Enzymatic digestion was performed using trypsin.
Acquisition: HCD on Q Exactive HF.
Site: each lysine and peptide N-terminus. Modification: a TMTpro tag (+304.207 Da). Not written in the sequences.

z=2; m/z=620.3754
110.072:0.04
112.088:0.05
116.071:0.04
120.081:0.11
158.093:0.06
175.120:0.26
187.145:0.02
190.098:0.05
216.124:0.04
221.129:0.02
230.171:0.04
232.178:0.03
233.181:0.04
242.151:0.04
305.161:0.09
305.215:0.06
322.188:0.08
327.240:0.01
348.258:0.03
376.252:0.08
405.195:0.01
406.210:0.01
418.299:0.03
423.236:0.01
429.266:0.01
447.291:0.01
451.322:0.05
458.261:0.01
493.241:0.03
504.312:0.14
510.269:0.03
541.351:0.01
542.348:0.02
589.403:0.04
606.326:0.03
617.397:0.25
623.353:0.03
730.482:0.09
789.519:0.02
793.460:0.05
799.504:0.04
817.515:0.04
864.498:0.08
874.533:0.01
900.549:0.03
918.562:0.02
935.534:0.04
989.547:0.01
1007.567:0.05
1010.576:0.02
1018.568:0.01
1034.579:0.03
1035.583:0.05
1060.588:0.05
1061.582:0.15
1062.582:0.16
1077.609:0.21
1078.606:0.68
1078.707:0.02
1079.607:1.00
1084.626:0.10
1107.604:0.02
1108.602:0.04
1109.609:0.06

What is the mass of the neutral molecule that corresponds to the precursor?
With 1.00728 as the proton mass, (m/z − 1.00728) × 2 = 1238.736 Da.

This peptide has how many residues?
Residues: 9.

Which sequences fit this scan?
AAGLLSTFR
How sure: 0.99
Could also be: none

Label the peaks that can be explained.
imm R-NH3: 112.088
imm F: 120.081
y1-NH3: 158.093
y1: 175.120
int(AGL): 242.151
y2-NH3: 305.161
cleaved tag: 305.215
y2: 322.188
a1: 348.258
b1: 376.252
y3-NH3: 406.210
y3: 423.236
b2: 447.291
y4-NH3: 493.241
b3: 504.312
y4: 510.269
a4: 589.403
y5-NH3: 606.326
b4: 617.397
y5: 623.353
b5: 730.482
a6: 789.519
y7: 793.460
b6-H2O: 799.504
b6: 817.515
y8: 864.498
b7-H2O: 900.549
b7: 918.562

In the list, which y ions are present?
y1, y2, y3, y4, y5, y7 and y8.